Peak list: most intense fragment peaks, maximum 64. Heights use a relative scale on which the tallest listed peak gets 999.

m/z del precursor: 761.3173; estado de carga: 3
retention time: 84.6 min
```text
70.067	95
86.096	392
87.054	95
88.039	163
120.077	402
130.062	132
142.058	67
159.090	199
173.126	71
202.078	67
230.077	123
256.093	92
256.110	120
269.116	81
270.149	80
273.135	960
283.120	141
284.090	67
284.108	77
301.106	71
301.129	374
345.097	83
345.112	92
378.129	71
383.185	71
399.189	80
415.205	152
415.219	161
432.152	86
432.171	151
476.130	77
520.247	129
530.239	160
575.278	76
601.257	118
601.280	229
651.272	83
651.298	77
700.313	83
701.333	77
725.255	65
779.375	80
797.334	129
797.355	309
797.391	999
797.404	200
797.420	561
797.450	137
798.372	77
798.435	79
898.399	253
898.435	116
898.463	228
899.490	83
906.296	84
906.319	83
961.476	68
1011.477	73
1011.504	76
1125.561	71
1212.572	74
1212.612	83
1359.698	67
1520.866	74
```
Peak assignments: y3 415.219; y4 530.239; y5 601.280; y7 797.391; y7++ 399.189; y8 898.435; y9 1011.504; y10 1125.561; y11 1212.612; y12 1359.698; b2 301.129; b3 432.171; y7-H2O 779.375; b2-H2O 283.120; b2-NH3 284.108; b7-NH3 906.319; a1 87.054; a2 273.135; internal SN 202.078; internal ND 230.077; internal DDF 378.129; internal PVADH 520.247; internal PVADHM 651.298; P immonium 70.067; L/I immonium 86.096; D immonium 88.039; W immonium 159.090
Top candidate: NWMNDDFFSNLTPVADHMK (prob. 99%)
Mods: none; Precursor mass error: -27.7 ppm; Share of listed intensity explained: 53%; Protein match: Heat shock protein Hsp20 (Lreu_1307, A5VL40); Organism: Limosilactobacillus reuteri; Measured neutral mass: 2280.930 Da; Order not shown by the fragments: N1-W2, N4-F7, P13-V14, H17-K19

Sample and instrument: Enzyme: trypsin. Mass spectrometer: TripleTOF 5600.